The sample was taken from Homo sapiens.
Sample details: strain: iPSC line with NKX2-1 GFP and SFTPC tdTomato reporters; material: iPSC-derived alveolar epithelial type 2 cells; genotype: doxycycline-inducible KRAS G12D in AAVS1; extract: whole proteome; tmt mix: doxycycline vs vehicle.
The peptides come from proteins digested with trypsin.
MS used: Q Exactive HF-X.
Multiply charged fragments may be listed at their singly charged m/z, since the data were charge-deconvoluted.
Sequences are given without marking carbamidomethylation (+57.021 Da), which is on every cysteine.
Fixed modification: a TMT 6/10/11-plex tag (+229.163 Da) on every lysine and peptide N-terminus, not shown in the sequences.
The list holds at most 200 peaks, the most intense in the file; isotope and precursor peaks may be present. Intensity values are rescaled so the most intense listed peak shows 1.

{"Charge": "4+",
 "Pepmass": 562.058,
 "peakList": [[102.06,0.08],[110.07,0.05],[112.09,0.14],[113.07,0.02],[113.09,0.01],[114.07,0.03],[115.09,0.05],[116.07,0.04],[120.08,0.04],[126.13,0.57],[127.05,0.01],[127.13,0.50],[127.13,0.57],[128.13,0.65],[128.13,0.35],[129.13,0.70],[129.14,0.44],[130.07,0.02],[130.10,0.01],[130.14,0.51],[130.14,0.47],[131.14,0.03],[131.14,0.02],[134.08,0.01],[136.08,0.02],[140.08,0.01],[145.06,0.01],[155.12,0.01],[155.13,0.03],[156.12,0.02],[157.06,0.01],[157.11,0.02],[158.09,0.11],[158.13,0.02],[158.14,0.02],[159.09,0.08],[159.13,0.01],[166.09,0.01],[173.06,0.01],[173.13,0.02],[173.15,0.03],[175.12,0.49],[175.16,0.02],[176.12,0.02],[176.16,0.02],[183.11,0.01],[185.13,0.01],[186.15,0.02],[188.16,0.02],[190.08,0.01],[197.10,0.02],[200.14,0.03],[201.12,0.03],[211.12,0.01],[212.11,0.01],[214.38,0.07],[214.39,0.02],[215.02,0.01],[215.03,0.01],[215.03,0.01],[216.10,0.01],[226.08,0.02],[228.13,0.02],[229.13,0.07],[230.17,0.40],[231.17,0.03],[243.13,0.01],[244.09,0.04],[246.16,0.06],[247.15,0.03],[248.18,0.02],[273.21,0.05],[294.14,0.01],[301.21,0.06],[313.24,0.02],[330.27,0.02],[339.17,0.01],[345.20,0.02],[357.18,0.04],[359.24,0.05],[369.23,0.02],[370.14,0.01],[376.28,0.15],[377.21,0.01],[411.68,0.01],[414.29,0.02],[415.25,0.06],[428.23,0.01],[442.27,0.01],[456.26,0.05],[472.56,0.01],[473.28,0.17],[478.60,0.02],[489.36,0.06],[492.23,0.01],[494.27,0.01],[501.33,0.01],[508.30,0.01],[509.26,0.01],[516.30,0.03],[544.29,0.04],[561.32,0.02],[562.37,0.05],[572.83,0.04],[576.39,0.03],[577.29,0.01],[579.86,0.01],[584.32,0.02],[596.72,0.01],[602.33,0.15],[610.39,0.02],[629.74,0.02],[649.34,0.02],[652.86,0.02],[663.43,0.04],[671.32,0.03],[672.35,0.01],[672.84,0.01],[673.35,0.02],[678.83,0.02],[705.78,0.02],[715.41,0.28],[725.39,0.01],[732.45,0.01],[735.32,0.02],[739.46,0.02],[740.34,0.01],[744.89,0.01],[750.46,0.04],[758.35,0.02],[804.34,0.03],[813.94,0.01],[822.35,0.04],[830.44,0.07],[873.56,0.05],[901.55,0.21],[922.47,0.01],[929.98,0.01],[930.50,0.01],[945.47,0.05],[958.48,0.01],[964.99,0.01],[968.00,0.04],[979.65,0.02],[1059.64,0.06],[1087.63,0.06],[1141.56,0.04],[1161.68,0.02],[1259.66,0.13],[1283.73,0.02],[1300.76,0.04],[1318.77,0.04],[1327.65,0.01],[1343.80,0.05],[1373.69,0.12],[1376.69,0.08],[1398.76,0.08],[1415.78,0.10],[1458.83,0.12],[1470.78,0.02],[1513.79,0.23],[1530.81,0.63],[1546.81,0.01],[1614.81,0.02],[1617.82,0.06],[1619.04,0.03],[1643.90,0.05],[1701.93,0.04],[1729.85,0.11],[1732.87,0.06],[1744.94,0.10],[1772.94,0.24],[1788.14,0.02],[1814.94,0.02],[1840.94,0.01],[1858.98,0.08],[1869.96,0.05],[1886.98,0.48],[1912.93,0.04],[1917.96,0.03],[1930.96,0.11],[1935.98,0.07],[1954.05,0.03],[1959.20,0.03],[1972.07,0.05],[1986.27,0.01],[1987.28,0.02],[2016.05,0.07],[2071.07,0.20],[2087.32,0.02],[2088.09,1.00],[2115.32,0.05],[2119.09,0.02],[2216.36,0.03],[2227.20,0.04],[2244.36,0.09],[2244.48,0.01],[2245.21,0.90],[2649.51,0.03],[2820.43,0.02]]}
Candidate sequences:
1. ANEKWGRDDIENIAR 99%
Formula: C91[13C]8H159N27[15N]2O30
Calculated mass: 2244.2017 Da
Explained intensity: 69%
Source protein: SWI/SNF-related matrix-associated actin-dependent regulator of chromatin subfamily A member 5 (SMARCA5, O60264)
Location: 856-870
Protein's organism: Homo sapiens
What each peak is: 102.06 is imm(E), 112.09 is imm(R-17), 113.09 is imm(R-17)+i, 126.13 is reporter, 127.13 is reporter, 127.13 is reporter, 128.13 is reporter, 128.13 is reporter, 129.13 is reporter, 129.14 is reporter, 130.14 is reporter, 130.14 is reporter, 131.14 is reporter, 131.14 is reporter, 157.11 is y1-18, 158.09 is y1-17, 159.09 is imm(W), 175.12 is y1, 176.12 is y1+i, 185.13 is internal IA, 200.14 is internal NI-28, 216.10 is internal NE-28, 226.08 is internal NE-18, 228.13 is internal NI, 229.13 is y2-17, 230.17 is tag ion, 231.17 is tag ion+i, 243.13 is internal IE, 244.09 is internal NE, 246.16 is y2, 273.21 is a1, 301.21 is b1, 339.17 is internal IEN-18, 357.18 is internal IEN, 359.24 is y3, 415.25 is b2, 456.26 is y4-17, 473.28 is y4, 516.30 is a3, 544.29 is b3, 572.83 is b6^2, 584.32 is y5-18, 602.33 is y5, 672.84 is y11^2, 715.41 is y6, 813.94 is b10-17^2, 830.44 is y7, 873.56 is a4, 901.55 is b4, 945.47 is y8, 1059.64 is a5, 1087.63 is b5, 1141.56 is y10-17, 1283.73 is b7-17, 1300.76 is b7, 1327.65 is y11-17, 1398.76 is b8-17, 1415.78 is b8, 1513.79 is b9-17, 1530.81 is b9, 1643.90 is b10, 1701.93 is y12, 1744.94 is a11, 1772.94 is b11, 1858.98 is a12, 1869.96 is b12-17, 1886.98 is b12, 2245.21 is prec